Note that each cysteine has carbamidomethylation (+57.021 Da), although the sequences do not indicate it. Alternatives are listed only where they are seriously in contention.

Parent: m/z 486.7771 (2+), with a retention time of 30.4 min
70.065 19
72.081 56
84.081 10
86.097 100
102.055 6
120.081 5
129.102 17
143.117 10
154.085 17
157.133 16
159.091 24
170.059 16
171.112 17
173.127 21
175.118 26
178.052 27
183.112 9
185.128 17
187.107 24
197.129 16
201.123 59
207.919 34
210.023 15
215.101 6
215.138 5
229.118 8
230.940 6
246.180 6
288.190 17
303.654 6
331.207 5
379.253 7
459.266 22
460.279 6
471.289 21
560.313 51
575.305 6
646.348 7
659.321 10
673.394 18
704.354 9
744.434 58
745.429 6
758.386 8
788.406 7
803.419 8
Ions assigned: y1 +R 175.118; y3 +GV 331.207; y4 +Q 459.266; y5 +T 560.313; y6 +L 673.394; y7 +A 744.434; b2 +EV 229.118; a1 102.055; a2 201.123; int(VA-CO) 143.117; int(AL-CO) 157.133; int(VA) 171.112; int(AL) 185.128; int(LT-H2O) 197.129; int(LT) 215.138; Imm-V 72.081; Imm-L/I 86.097
Interpretation: EVALTQGVR
Estimated probability: 0.99
Chemical formula: C41H73N13O14 | Calculated monoisotopic mass: 971.5400 Da | Share of listed intensity explained: 57% | Bond coverage: 6 of 8 | Protein's organism: Amycolatopsis mediterranei

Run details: In terms of species, the sample is from Amycolatopsis mediterranei S699. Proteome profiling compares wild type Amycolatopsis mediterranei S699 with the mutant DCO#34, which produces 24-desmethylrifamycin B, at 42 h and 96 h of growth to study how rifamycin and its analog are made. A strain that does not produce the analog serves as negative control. Sample details: material: cells. The proteins underwent trypsin digestion. Note that the instrument was Q Exactive.